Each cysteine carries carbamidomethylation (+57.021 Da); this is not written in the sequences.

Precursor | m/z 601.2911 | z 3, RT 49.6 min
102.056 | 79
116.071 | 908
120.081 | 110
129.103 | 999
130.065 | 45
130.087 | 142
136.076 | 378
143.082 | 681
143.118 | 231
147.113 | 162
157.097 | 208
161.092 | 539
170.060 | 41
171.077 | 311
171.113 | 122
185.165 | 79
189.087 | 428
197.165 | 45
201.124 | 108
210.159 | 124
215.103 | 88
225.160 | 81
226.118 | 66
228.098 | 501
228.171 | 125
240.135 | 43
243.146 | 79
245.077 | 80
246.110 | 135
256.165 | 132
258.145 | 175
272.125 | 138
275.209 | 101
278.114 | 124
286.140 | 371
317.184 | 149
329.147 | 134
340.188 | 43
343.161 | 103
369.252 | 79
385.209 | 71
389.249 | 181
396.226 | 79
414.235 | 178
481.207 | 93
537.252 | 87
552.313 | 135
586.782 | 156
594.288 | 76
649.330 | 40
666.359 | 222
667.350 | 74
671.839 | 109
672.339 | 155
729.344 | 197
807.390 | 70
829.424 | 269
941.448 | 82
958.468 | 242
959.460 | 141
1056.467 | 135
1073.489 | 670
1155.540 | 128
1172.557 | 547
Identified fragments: 102.06 -> immonium E, 129.10 -> y1-H2O, 130.09 -> y1-NH3, 136.08 -> immonium Y, 143.12 -> internal GI-CO, 147.11 -> y1, 157.10 -> internal GV, 161.09 -> a2, 171.08 -> b2-H2O, 171.11 -> internal GI, 189.09 -> b2, 215.10 -> internal VN(deam), 228.10 -> b3-H2O, 240.14 -> internal TGV-H2O, 243.15 -> internal NK, 245.08 -> internal DE, 246.11 -> b3, 258.15 -> internal TGV, 272.13 -> internal GVN(deam), 275.21 -> y2, 278.11 -> internal YN, 286.14 -> internal N(deam)GI, 329.15 -> internal GVN(deam)G, 385.21 -> internal VN(deam)GI, 389.25 -> y3, 537.25 -> y8²⁺, 552.31 -> y4, 586.78 -> y9²⁺, 649.33 -> y5-NH3, 666.36 -> y5, 671.84 -> y11²⁺, 672.34 -> y11²⁺+i, 729.34 -> y12²⁺, 807.39 -> y14²⁺, 829.42 -> y6, 941.45 -> y7-NH3, 958.47 -> y7, 1056.47 -> y8-NH3, 1073.49 -> y8, 1155.54 -> y9-NH3, 1172.56 -> y9
Top candidate: STGVN(deam)GIVDEYNYNKK
Estimated probability: 98%
Close rivals: none
Modified residues: deamidation on N5
Formula: C78H120N20O29
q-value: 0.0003
Neutral mass: 1800.851 Da
Order taken from the database: S1-T2, G6-I7

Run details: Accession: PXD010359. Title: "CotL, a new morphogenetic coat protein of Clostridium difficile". Organism: Clostridioides difficile 630. Sample details: strain: 630; material: spores; extract: total spore proteins, urea 8 M. Protein cleavage by trypsin. Fragmentation was carried out by HCD, with Q Exactive HF as the instrument.